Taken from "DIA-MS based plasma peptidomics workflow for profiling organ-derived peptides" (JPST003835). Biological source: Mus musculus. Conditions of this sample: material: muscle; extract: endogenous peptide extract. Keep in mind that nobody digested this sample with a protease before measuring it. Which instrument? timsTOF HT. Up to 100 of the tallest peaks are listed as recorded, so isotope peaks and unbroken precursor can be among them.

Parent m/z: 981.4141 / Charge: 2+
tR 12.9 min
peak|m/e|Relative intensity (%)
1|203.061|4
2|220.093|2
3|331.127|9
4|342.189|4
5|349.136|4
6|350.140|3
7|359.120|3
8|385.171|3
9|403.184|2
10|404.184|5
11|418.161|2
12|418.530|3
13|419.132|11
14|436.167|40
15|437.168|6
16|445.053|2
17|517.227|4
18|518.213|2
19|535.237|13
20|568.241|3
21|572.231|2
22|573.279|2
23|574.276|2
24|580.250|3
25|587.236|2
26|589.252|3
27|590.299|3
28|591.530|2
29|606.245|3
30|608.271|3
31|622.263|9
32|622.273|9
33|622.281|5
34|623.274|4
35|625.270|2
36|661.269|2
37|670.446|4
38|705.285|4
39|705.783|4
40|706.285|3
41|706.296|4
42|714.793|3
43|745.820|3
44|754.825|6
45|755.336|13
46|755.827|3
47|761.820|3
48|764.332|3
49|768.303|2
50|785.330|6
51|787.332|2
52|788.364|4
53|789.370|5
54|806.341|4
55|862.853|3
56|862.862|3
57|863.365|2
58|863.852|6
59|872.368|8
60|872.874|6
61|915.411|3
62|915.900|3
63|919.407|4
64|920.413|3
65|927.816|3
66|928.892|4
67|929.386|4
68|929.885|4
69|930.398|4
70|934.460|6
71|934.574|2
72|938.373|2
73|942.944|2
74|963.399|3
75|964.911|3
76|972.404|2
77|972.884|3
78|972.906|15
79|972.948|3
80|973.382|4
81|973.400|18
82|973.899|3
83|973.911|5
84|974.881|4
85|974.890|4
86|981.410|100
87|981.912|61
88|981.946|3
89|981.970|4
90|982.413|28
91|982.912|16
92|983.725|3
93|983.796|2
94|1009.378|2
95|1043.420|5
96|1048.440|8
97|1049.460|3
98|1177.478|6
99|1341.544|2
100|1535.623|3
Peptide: RAGGSGSGSAMEEYSVSENS
Conf.: 99%
Modified residues: none; Calculated monoisotopic mass: 1960.8069 Da; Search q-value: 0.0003; Protein: Seminal vesicle secretory protein 5 (Svs5, P30933); Taxon: Mus musculus; Precursor neutral mass: 1960.814 Da; Residues whose order the peaks leave open: R1-G4, S5-S7, G8-A10
What each peak is: 981.410 p^2 | 981.912 p^2 M+1 | 436.167 y4 | 982.413 p^2 M+2 | 973.400 p-NH3^2 M+1 | 982.912 p^2 M+3 | 972.906 p-NH3^2 | 535.237 y5 | 622.263 y6 | 331.127 y3-H2O | 1048.440 b12 | 754.825 b16-H2O^2 | 437.168 y4 M+1 | 1177.478 b13 | 785.330 y7 | 1043.420 y9 | 928.892 b19^2 | 349.136 y3 | 788.364 b10 | 705.783 b15-NH3^2 | 929.386 b19^2 M+1 | 929.885 b19^2 M+2 | 342.189 b4 | 919.407 b11 | 517.227 y5-H2O | 705.285 b15-H2O^2 | 589.252 b13^2 | 862.862 b18-H2O^2 | 580.250 b13-H2O^2 | 973.899 p-NH3^2 M+2 | 706.285 b15-NH3^2 M+1 | 920.413 b11 M+1 | 518.213 y5-NH3 | 768.303 y7-NH3 | 220.093 y2 | 573.279 b7 | 863.365 b18-H2O^2 M+1 | 972.404 p-H2O^2 | 403.184 int. SVSE | 418.161 y4-H2O